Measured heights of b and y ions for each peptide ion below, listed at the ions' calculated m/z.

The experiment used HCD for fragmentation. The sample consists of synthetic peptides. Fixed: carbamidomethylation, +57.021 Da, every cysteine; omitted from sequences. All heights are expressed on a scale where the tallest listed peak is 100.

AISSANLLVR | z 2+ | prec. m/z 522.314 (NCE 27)
- 175.119, 4 [y1]
- 185.128, 30 [b2]
- 272.160, 5 [b3]
- 274.187, 4 [y2]
- 307.703, 1 [y5++]
- 343.221, 1 [y6++]
- 359.193, 1 [b4]
- 386.737, 1 [y7++]
- 387.271, 6 [y3]
- 430.253, 4 [y8++]
- 486.795, 2 [y9++]
- 500.355, 3 [y4]
- 544.273, 1 [b6]
- 614.398, 11 [y5]
- 657.357, 1 [b7]
- 685.436, 11 [y6]
- 770.441, 1 [b8]
- 772.468, 15 [y7]
- 859.500, 100 [y8]
- 972.584, 1 [y9]

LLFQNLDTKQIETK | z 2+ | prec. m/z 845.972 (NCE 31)
- 147.113, 13 [y1]
- 227.175, 62 [b2]
- 248.160, 53 [y2]
- 374.244, 12 [b3]
- 377.203, 23 [y3]
- 424.248, 2 [y7++]
- 481.761, 1 [y8++]
- 490.287, 18 [y4]
- 502.302, 7 [b4]
- 595.325, 10 [y10++]
- 601.332, 7 [b10++]
- 616.345, 10 [b5]
- 618.346, 17 [y5]
- 659.354, 19 [y11++]
- 729.429, 9 [b6]
- 732.888, 100 [y12++]
- 746.441, 13 [y6]
- 772.920, 1 [b13++]
- 789.430, 25 [y13++]
- 844.456, 6 [b7]
- 847.488, 33 [y7]
- 945.504, 7 [b8]
- 962.515, 49 [y8]
- 1073.599, 3 [b9]
- 1075.599, 31 [y9]
- 1189.642, 54 [y10]
- 1201.658, 11 [b10]
- 1314.742, 8 [b11]
- 1317.701, 19 [y11]
- 1443.784, 10 [b12]
- 1464.769, 20 [y12]
- 1544.832, 1 [b13]

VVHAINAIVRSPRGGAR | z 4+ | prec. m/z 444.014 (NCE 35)
- 175.119, 8 [y1]
- 199.144, 3 [b2]
- 307.180, 2 [y6++]
- 336.203, 7 [b3]
- 350.696, 2 [y7++]
- 356.884, 1 [y10+++]
- 360.199, 3 [y4]
- 380.563, 1 [y11+++]
- 407.240, 1 [b4]
- 418.578, 4 [y12+++]
- 428.747, 1 [y8++]
- 456.272, 28 [y13+++]
- 478.281, 2 [y9++]
- 479.951, 100 [y14+++]
- 516.300, 2 [y5]
- 525.638, 56 [y15+++]
- 534.823, 1 [y10++]
- 558.661, 5 [y16+++]
- 570.341, 2 [y11++]
- 627.363, 6 [y12++]
- 683.905, 7 [y13++]
- 700.385, 1 [y7]
- 705.404, 1 [b7]
- 719.423, 7 [y14++]

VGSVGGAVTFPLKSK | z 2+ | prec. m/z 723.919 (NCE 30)
- 147.113, 8 [y1]
- 157.097, 16 [b2]
- 234.145, 26 [y2]
- 244.129, 50 [b3]
- 343.198, 7 [b4]
- 362.240, 16 [y3]
- 400.219, 4 [b5]
- 457.241, 1 [b6]
- 460.284, 2 [y8++]
- 475.324, 4 [y4]
- 495.803, 1 [y9++]
- 524.313, 5 [y10++]
- 528.278, 11 [b7]
- 552.824, 23 [y11++]
- 572.377, 77 [y5]
- 602.358, 21 [y12++]
- 627.346, 6 [b8]
- 645.874, 18 [y13++]
- 674.385, 27 [y14++]
- 719.445, 24 [y6]
- 728.394, 3 [b9]
- 820.493, 52 [y7]
- 875.462, 3 [b10]
- 919.561, 37 [y8]
- 990.598, 16 [y9]
- 1047.620, 34 [y10]
- 1085.599, 1 [b12]
- 1104.641, 100 [y11]
- 1203.710, 7 [y12]
- 1213.694, 1 [b13]
- 1290.742, 3 [y13]
- 1300.726, 2 [b14]
- 1347.763, 4 [y14]

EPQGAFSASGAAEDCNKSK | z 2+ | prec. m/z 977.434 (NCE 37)
- 234.145, 52 [y2]
- 636.313, 67 [y5]
- 751.340, 76 [y6]
- 880.383, 46 [y7]
- 951.420, 96 [y8]
- 1166.511, 100 [y11]
- 1237.548, 93 [y12]
- 1324.580, 73 [y13]
- 1471.648, 56 [y14]

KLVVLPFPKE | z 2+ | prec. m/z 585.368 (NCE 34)
- 148.060, 4 [y1]
- 242.186, 14 [b2]
- 276.155, 16 [y2]
- 309.168, 1 [y5++]
- 325.734, 3 [b6++]
- 341.255, 15 [b3]
- 365.710, 1 [y6++]
- 373.208, 100 [y3]
- 440.323, 14 [b4]
- 511.842, 1 [b9++]
- 520.277, 8 [y4]
- 553.407, 26 [b5]
- 617.329, 60 [y5]
- 650.460, 4 [b6]
- 730.413, 21 [y6]
- 797.528, 29 [b7]
- 829.482, 18 [y7]
- 894.581, 1 [b8]
- 928.550, 31 [y8]
- 1022.676, 1 [b9]
- 1041.634, 15 [y9]

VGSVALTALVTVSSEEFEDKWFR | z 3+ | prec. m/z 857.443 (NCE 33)
- 157.097, 30 [b2]
- 175.119, 30 [y1]
- 244.129, 62 [b3]
- 508.267, 17 [y3]
- 636.362, 50 [y4]
- 730.328, 18 [y11++]
- 779.862, 17 [y12++]
- 830.386, 43 [y13++]
- 879.920, 35 [y14++]
- 880.431, 39 [y6]
- 936.462, 31 [y15++]
- 971.981, 23 [y16++]
- 1022.505, 34 [y17++]
- 1027.500, 32 [y7]
- 1079.047, 24 [y18++]
- 1114.565, 22 [y19++]
- 1156.542, 35 [y8]
- 1285.585, 31 [y9]
- 1372.617, 34 [y10]
- 1459.649, 100 [y11]
- 1558.717, 39 [y12]
- 1659.765, 57 [y13]
- 1758.833, 16 [y14]

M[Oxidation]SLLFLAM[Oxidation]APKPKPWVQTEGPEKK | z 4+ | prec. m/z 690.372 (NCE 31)
- 147.113, 26 [y1]
- 235.075, 89 [b2]
- 275.208, 22 [y2]
- 348.159, 91 [b3]
- 458.740, 3 [y8++]
- 461.243, 13 [b4]
- 501.303, 5 [y4]
- 508.275, 5 [y9++]
- 558.325, 17 [y5]
- 583.661, 4 [y15+++]
- 607.340, 4 [y16+++]
- 608.311, 8 [b5]
- 618.330, 4 [b11++]
- 649.841, 22 [y11++]
- 656.352, 12 [y17+++]
- 680.031, 30 [y18+++]
- 687.367, 10 [y6]
- 691.374, 93 [b18+++]
- 717.726, 57 [y19+++]
- 762.414, 19 [y13++]
- 766.749, 100 [y20+++]
- 788.415, 22 [y7]
- 804.443, 78 [y21+++]
- 826.462, 6 [y14++]
- 842.138, 24 [y22+++]
- 871.149, 12 [y23+++]
- 874.988, 31 [y15++]
- 910.507, 14 [y16++]
- 916.473, 17 [y8]
- 984.025, 13 [y17++]
- 1015.542, 8 [y9]
- 1019.543, 21 [y18++]
- 1076.085, 11 [y19++]
- 1149.619, 11 [y20++]
- 1298.674, 7 [y11]

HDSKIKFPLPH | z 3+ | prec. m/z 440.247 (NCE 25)
- 156.077, 81 [y1]
- 232.137, 12 [y4++]
- 253.093, 26 [b2]
- 253.130, 100 [y2]
- 291.156, 6 [b5++]
- 305.671, 12 [y5++]
- 355.203, 71 [b6++]
- 366.214, 7 [y3]
- 369.719, 13 [y6++]
- 428.737, 100 [b7++]
- 463.266, 79 [y4]
- 468.220, 17 [b4]
- 477.264, 16 [b8++]
- 533.806, 75 [b9++]
- 581.304, 23 [b5]
- 582.332, 59 [b10++]
- 591.338, 42 [y10++]
- 610.335, 50 [y5]
- 709.399, 8 [b6]
- 738.430, 13 [y6]
- 856.468, 4 [b7]

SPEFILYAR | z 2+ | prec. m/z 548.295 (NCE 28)
- 175.119, 7 [y1]
- 185.092, 50 [b2]
- 246.156, 13 [y2]
- 261.655, 1 [y4++]
- 314.135, 58 [b3]
- 318.197, 2 [y5++]
- 391.732, 1 [y6++]
- 409.219, 48 [y3]
- 456.253, 1 [y7++]
- 461.203, 33 [b4]
- 504.779, 100 [y8++]
- 522.303, 91 [y4]
- 574.287, 16 [b5]
- 635.388, 74 [y5]
- 687.371, 4 [b6]
- 782.456, 69 [y6]
- 850.435, 1 [b7]
- 911.499, 48 [y7]
- 921.472, 1 [b8]
- 1008.551, 2 [y8]